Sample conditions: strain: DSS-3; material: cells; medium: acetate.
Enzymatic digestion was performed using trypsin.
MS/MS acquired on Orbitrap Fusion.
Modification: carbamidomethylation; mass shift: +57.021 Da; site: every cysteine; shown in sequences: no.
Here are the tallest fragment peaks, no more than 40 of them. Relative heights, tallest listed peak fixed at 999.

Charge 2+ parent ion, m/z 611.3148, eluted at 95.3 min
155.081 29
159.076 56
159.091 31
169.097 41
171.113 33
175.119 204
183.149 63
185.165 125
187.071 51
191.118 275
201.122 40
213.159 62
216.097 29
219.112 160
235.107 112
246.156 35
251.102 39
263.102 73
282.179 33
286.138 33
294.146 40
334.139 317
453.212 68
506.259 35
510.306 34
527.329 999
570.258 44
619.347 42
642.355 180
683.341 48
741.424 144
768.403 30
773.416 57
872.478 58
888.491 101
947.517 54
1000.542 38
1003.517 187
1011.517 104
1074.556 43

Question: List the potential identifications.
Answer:
* FADFVDPAIAR	99%

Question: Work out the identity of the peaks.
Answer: 527.329 (y5), 334.139 (b3), 191.118 (a2), 175.119 (y1), 1003.517 (y9), 642.355 (y6), 219.112 (b2), 741.424 (y7), 235.107 (int DF-CO), 888.491 (y8), 263.102 (int DF), 159.076 (int AD-CO), 187.071 (int AD), 1074.556 (y10), 169.097 (int PA), 246.156 (y2), 510.306 (y5-NH3), 282.179 (int PAI)

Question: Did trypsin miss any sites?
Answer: No, none.

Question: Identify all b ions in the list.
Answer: b2 and b3.

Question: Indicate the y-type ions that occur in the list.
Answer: y1, y2, y5, y6, y7, y8, y9 and y10.

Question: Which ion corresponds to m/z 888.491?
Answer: It is y8 at m/z 888.491: the last 8 residues (FVDPAIAR), charge 1+.